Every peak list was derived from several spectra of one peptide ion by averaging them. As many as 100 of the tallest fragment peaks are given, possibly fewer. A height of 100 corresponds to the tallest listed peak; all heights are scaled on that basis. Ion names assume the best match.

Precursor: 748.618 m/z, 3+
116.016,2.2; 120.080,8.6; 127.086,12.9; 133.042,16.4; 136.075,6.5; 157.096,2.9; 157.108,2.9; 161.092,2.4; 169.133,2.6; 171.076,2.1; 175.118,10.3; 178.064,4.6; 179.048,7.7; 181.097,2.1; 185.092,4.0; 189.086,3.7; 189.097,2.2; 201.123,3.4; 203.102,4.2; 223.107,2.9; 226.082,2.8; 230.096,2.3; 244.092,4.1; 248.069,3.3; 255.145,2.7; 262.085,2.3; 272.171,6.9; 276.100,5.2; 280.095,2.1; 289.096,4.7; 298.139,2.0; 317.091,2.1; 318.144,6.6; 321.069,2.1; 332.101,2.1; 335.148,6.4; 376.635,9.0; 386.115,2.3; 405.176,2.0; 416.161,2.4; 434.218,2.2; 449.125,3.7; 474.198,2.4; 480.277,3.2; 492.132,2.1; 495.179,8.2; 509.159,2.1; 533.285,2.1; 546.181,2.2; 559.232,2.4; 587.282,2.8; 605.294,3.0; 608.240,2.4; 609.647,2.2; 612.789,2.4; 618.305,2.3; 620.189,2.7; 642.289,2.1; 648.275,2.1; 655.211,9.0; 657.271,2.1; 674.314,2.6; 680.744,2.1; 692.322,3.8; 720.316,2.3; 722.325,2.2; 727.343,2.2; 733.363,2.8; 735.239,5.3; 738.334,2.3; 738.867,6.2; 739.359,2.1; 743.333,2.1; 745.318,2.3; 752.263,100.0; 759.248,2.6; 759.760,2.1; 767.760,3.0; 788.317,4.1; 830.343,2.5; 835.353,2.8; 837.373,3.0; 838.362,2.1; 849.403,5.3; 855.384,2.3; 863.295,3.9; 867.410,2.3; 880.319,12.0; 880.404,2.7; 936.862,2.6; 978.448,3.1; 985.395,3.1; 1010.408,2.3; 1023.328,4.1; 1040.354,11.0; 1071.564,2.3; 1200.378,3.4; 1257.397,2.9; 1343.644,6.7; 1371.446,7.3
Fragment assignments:
immonium F	120.080
immonium C(cam)	133.042
immonium Y	136.075
y1-H2O	157.108
a2	161.092
b2-H2O	171.076
y1	175.118
b2	189.086
internal SL	201.123
internal C[+57.0215]Q	289.096
b3-H2O	318.144
internal C[+57.0215]C[+57.0215]	321.069
internal GGGC[+57.0215]	332.101
y2	335.148
y5++	376.635
b4-H2O	405.176
internal C[+57.0215]C[+57.0215]Q	449.125
y3	495.179
internal C[+57.0215]C[+57.0215]QP	546.181
b6-H2O	605.294
y4	655.211
b7-H2O	692.322
y5-NH3	735.239
y5	752.263
y12-NH3++	759.248
y12-NH3++ M+1	759.760
y12++	767.760
b8-H2O	855.384
y6-NH3	863.295
y6	880.319
y7-NH3	1023.328
y7	1040.354
y8	1200.378
y9	1257.397
y11	1371.446
Potential peptides: {"STFSSLSYGGGC[+57.0215]C[+57.0215]QPC[+57.0215]C[+57.0215]C[+57.0215]R": "99%"}
Mods: carbamidomethylation on C12, carbamidomethylation on C13, carbamidomethylation on C16, carbamidomethylation on C17 and carbamidomethylation on C18
Molecular formula: C87H134N28O32S5
Calculated monoisotopic mass: 2242.8323 Da
Bonds covered: 12 of 18

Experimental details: The sample analysed here came from Homo sapiens. The spectra were recorded with HCD fragmentation.